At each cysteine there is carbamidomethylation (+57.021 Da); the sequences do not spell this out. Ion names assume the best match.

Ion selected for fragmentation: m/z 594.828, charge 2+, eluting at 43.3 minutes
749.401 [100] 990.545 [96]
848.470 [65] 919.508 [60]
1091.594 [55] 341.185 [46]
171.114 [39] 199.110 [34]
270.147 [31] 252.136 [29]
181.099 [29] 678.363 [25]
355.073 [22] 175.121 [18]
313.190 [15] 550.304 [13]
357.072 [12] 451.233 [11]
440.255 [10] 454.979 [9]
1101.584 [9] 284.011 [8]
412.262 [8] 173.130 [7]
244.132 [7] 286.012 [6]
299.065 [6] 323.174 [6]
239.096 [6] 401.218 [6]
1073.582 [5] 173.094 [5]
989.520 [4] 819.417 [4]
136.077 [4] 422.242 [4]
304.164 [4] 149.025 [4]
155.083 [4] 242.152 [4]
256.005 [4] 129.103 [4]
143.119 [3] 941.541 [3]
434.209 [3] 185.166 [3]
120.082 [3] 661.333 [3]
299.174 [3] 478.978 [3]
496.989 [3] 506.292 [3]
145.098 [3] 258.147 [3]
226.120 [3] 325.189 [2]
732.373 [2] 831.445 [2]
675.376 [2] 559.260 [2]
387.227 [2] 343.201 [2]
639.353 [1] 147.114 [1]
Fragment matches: [(175.121, "y1+ +R"), (304.164, "y2+ +E"), (451.233, "y3+ +F"), (550.304, "y4+ +V"), (678.363, "y5+ +Q"), (749.401, "y6+ +A"), (848.470, "y7+ +V"), (919.508, "y8+ +A"), (990.545, "y9+ +A"), (1091.594, "y10+ +T"), (199.110, "b2+ +PT"), (270.147, "b3+ +A"), (341.185, "b4+ +A"), (440.255, "b5+ +V"), (639.353, "b7+ +AQ"), (434.209, "y3-NH3+"), (661.333, "y5-NH3+"), (732.373, "y6-NH3+"), (831.445, "y7-NH3+"), (1073.582, "y10-H2O+"), (181.099, "b2-H2O+"), (252.136, "b3-H2O+"), (323.174, "b4-H2O+"), (422.242, "b5-H2O+"), (171.114, "a2+"), (242.152, "a3+"), (313.190, "a4+"), (412.262, "a5+"), (145.098, "int. TA-CO"), (155.083, "int. TA-H2O"), (173.094, "int. TA"), (226.120, "int. TAA-H2O"), (244.132, "int. TAA"), (299.174, "int. VAQ"), (343.201, "int. TAAV"), (120.082, "imm. F")]
Rank 1: PTAAVAQVFER
Estimated probability: 99%
PTMs: none; Monoisotopic mass: 1187.6299 Da; Bonds covered: 10 of 10; Protein match: AT-rich interactive domain-containing protein 3B (ARID3B, Q8IVW6); Organism: Homo sapiens

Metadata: organism=Homo sapiens. Fragmentation | HCD.